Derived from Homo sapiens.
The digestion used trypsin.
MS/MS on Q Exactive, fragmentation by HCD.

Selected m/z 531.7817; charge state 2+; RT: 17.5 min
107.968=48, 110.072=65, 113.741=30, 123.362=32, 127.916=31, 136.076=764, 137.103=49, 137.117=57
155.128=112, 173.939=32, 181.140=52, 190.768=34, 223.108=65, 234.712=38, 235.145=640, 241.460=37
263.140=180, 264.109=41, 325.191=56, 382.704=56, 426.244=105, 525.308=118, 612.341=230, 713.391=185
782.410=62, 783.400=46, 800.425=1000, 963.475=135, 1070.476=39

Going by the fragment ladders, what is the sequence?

The neutral mass calculated from the precursor m/z 531.7817 and charge 2+ is 1061.549 Da.

y series | from C-terminus | start H2O + H+ (19.018):
y1 181.140: +162.122 = R(+6.02)
y3 325.191: +144.051 = perhaps G + S (order unknown)
y4 426.244: +101.053 = T
y5 525.308: +99.064 = V
y6 612.341: +87.033 = S
y7 713.391: +101.050 = T
y8 800.425: +87.034 = S
y9 963.475: +163.050 = Y
Going from the last y ion to the whole peptide (MH+): 99.08 = V

That gives VYSTSVT<144.051>R[Label:13C(6)]; these steps do not settle the rest.

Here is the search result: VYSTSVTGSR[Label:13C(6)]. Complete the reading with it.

144.051: GS, 144.053 by calculation
The whole peptide comes to 1061.545 Da, against 1061.549 measured.

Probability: 99%
Peak assignments: y8 at 800.425; imm. Y at 136.076; a2 at 235.145; y6 at 612.341; y7 at 713.391; b2 at 263.140; y9 at 963.475; y5 at 525.308; y4 at 426.244; y8-18 at 782.410; y3 at 325.191; y1 at 181.140; y8-17 at 783.400